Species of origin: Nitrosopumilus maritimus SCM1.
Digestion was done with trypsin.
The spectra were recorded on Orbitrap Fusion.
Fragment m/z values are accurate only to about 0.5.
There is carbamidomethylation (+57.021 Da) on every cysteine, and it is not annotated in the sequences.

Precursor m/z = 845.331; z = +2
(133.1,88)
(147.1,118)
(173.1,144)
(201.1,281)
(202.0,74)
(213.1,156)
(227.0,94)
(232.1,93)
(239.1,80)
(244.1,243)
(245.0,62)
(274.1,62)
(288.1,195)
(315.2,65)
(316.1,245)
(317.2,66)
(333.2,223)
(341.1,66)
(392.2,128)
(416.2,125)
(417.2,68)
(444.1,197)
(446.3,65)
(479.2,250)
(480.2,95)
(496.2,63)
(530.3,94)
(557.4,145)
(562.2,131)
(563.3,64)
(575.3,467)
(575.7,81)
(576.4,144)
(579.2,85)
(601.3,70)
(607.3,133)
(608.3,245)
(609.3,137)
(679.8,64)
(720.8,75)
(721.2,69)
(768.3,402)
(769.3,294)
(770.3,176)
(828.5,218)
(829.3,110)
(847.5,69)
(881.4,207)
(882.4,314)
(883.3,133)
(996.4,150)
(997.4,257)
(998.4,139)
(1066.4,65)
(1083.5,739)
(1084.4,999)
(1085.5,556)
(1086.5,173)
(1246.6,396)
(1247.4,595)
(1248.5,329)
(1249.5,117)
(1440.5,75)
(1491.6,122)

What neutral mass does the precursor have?
1688.647 Da = 2 × (m/z − 1.00728).

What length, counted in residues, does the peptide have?
14 residues in total.

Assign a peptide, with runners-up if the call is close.
AEDQYSDLCESCGR
Probability correct: 0.99

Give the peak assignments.
173.1 = a2, 201.1 = b2, 232.1 = y2, 288.1 = a3, 316.1 = b3, 392.2 = y3, 416.2 = a4, 444.1 = b4, 479.2 = y4, 480.2 = y4 isotope, 579.2 = a5, 607.3 = b5, 608.3 = y5, 768.3 = y6, 881.4 = y7, 996.4 = y8, 1066.4 = y9-NH3, 1083.5 = y9, 1246.6 = y10, 1440.5 = b12-H2O

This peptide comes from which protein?
Methionine--tRNA ligase (metG, A9A2E8), residues 149 to 162.